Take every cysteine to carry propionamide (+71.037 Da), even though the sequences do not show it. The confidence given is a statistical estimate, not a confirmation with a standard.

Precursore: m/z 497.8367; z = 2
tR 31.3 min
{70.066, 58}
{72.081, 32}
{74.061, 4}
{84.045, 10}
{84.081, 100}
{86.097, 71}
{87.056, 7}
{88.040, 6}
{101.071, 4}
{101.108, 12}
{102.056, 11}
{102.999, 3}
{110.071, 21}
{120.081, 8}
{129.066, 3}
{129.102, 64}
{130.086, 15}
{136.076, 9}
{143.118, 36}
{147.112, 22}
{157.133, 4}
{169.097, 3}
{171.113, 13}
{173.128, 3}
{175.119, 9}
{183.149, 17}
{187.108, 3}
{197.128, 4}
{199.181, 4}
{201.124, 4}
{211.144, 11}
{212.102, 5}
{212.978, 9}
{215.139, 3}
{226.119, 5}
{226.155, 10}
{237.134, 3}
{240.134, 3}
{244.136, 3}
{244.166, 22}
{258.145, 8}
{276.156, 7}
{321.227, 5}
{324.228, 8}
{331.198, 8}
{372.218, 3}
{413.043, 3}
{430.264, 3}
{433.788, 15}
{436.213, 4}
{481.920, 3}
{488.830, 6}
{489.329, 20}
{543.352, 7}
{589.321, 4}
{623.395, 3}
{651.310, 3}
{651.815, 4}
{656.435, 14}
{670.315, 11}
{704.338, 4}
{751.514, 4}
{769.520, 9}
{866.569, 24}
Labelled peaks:
* 84.081 = immonium K-NH3
* 86.097 = immonium L/I
* 129.102 = y1-H2O
* 70.066 = immonium P
* 72.081 = immonium V
* 866.569 = y8
* 244.166 = y2
* 147.112 = y1
* 489.329 = parent-NH3^2
* 183.149 = internal PL-CO
* 130.086 = y1-NH3
* 433.788 = y8^2
* 656.435 = y6
* 101.108 = a1
* 211.144 = internal PL
* 226.155 = b2
* 769.520 = y7
* 324.228 = b6-NH3^2
* 331.198 = y3
* 543.352 = y5
* 488.830 = parent-H2O^2
* 321.227 = b3-H2O
* 751.514 = b7
* 430.264 = y4
* 169.097 = internal VS-H2O
* 187.108 = internal VS
Peptide: KPLILVSPK [near certain, 99%]
Chemical formula: C48H87N11O11
Calculated mass: 993.6587 Da
Bonds covered: 8 of 8
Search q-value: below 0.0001
Protein match: 2-oxoadipate dehydrogenase complex component E1 (DHTKD1, A0A3Q1M6S6)
Measured neutral mass: 993.659 Da
Stretches of unproven order: none

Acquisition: Source organism: Bos taurus. Conditions of this sample: strain: German Holstein; material: kidney cortex and medulla; medium: total mixed ration, 15% crude protein. The digesting enzyme was trypsin. Instrument for these spectra: Q Exactive HF.